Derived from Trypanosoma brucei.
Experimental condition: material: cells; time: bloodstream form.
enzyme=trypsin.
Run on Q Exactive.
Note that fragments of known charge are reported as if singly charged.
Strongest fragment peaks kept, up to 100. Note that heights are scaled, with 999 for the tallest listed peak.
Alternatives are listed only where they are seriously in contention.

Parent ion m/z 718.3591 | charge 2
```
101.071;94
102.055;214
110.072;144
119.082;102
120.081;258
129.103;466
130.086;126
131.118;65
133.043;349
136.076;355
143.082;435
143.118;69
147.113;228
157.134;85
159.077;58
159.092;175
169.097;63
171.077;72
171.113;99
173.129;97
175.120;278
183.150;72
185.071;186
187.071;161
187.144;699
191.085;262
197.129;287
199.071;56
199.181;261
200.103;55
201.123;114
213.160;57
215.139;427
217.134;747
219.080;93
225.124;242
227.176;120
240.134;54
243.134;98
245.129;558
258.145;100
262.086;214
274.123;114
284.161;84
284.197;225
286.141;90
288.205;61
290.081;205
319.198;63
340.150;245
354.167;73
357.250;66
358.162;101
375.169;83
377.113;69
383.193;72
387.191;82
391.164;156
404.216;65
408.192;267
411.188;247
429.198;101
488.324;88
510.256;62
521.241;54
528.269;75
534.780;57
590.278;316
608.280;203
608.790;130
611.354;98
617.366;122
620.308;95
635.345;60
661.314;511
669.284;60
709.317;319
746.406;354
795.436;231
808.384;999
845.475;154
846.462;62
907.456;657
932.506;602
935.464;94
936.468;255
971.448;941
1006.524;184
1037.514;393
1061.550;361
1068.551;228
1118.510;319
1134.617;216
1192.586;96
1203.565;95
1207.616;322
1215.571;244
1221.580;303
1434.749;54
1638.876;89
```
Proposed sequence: TLC[+57.0215]ESVEETLVR
Reliability: 99%
Modified residues: carbamidomethylation on C3
Share of listed intensity explained: 21%
Protein's organism: Trypanosoma brucei
Observed mass: 1434.704 Da
Marked peaks: 175.120 = y1, 488.324 = y4, 617.366 = y5, 746.406 = y6, 845.475 = y7, 932.506 = y8, 1061.550 = y9, 1221.580 = y10, 215.139 = b2, 375.169 = b3, 1203.565 = y10-H2O, 197.129 = b2-H2O, 187.144 = a2, 102.055 = immonium E, 133.043 = immonium C(cam)
Further peaks fit a co-eluting peptide: ELDAVVVTC[+57.0215]ETAK, charge 2, m/z 717.86; its peaks: 147.113 = y1, 243.134 = b2, 319.198 = y3, 358.162 = b3, 429.198 = b4, 528.269 = b5, 709.317 = y6, 808.384 = y7, 907.456 = y8, 1006.524 = y9, 1192.586 = y11